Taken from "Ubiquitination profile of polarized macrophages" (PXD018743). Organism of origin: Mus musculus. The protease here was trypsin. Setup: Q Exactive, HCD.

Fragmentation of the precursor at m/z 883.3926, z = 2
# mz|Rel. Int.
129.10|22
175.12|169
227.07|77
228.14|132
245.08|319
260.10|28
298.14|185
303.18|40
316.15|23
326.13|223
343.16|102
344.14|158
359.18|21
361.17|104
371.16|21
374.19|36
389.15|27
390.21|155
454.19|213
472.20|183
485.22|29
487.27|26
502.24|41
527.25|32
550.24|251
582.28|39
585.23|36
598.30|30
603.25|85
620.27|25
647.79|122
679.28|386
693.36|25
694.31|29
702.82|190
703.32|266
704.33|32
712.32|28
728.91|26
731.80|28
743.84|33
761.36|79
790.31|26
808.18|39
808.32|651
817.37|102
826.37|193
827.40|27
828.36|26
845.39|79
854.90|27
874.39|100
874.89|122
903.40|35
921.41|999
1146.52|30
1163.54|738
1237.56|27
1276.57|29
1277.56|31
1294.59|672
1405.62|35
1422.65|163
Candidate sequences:
  EDVQMK(gg)LEEC(cam)SQR | 99%
Chemical formula: C69H116N22O28S2
Mass error: -3.6 ppm
Cleavages seen: 11 of 12
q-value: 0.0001
From protein: Proto-oncogene vav (Vav1, P27870)
Species: Mus musculus
Precursor neutral mass: 1764.771 Da
Fragment matches: 175.12 -> y1 | 227.07 -> b2-H2O | 228.14 -> int. VQ | 245.08 -> b2 | 303.18 -> y2 | 316.15 -> a3 | 326.13 -> b3-H2O | 343.16 -> int. DVQ | 344.14 -> b3 | 359.18 -> int. VQM | 374.19 -> int. MK(gg) | 390.21 -> y3 | 454.19 -> b4-H2O | 472.20 -> b4 | 487.27 -> int. MK(gg)L | 502.24 -> int. QMK(gg) | 550.24 -> y4 | 582.28 -> y8++ | 585.23 -> b5-H2O | 603.25 -> b5 | 647.79 -> y9++ | 679.28 -> y5 | 702.82 -> y10-H2O++ | 703.32 -> y10-NH3++ | 761.36 -> y11++ | 790.31 -> y6-H2O | 808.32 -> y6 | 828.36 -> b6-NH3 | 845.39 -> b6 | 874.39 -> precursor-H2O++ | 874.89 -> precursor-NH3++ | 903.40 -> y7-H2O | 921.41 -> y7 | 1146.52 -> y8-NH3 | 1163.54 -> y8 | 1276.57 -> y9-H2O | 1277.56 -> y9-NH3 | 1294.59 -> y9 | 1405.62 -> y10-NH3 | 1422.65 -> y10